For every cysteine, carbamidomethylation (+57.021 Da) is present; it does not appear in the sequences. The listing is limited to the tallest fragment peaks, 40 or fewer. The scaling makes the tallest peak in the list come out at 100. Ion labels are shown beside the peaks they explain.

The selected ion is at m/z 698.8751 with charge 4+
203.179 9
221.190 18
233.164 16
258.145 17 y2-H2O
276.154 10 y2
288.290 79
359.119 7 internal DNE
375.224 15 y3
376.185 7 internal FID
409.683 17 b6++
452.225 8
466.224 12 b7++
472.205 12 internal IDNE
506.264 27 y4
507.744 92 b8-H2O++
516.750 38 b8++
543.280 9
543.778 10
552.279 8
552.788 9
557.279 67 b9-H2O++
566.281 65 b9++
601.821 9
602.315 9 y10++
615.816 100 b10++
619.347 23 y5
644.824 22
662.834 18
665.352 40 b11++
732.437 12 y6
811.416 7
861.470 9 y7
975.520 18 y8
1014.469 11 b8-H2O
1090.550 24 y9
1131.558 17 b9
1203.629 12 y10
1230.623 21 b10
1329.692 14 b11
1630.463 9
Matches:
#1 RFFHDDITVVVIFIDNELLMVEK (high, 99%)
Monoisotopic mass: 2791.4619 Da | Mass error: +3.4 ppm | Explained intensity: 75% | Bonds covered: 15 of 22 | Order not shown by the fragments: R1-D6, I12-F13, E22-K23

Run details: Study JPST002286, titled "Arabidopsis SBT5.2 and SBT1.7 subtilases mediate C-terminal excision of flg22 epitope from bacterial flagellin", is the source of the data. Conditions of this sample: organism: Arabidopsis thaliana; strain: Columbia; material: native 2D gel piece of submerged culture medium; genotype: wild type; medium: B5 liquid medium with 1% sucrose; extract: in-gel Lys-C/trypsin digest; in-gel activity: highest active spot. The protease here was trypsin. The instrument in this experiment was Q Exactive; ions were fragmented by HCD.